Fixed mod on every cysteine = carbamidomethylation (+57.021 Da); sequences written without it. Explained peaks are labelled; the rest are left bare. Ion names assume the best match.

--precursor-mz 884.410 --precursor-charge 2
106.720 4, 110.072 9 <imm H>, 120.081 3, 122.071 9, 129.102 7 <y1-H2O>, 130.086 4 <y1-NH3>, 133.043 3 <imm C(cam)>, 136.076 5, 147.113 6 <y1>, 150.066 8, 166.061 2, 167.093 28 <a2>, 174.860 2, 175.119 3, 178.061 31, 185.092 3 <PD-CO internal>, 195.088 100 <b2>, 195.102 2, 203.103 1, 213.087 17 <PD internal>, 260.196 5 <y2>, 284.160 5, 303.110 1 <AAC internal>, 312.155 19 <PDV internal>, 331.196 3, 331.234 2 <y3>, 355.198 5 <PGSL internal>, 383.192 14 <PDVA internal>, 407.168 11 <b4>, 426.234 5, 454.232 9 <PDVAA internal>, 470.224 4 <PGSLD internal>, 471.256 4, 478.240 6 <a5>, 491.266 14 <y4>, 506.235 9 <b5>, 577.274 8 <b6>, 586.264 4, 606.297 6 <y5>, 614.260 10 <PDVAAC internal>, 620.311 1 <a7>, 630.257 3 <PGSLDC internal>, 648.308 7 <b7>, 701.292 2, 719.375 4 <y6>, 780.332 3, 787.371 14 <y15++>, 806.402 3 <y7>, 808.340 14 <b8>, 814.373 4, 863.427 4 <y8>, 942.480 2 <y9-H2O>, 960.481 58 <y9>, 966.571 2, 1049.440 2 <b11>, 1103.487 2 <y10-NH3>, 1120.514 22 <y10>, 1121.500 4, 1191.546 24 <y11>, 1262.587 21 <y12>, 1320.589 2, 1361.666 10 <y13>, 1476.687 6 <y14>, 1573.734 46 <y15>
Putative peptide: GHPDVAACPGSLDCALK
ID confidence: near certain, 99%
Mods: only the fixed ones | Formula: C73H118N22O25S2 | Bonds covered: 15 of 16 | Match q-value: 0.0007 | Protein: Neural proliferation differentiation and control protein 1 (NPDC1, Q9NQX5) | Position in protein: 35-51 | Species: Homo sapiens | Peptide ends: one end was not made by the enzyme | Residues the ladder does not order: G1-H2

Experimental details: This one is from Homo sapiens. Sample conditions: material: tumor tissue; clinical group: adamantinomatous craniopharyngioma. Cleaved with trypsin. Instrument: Q Exactive Plus, HCD.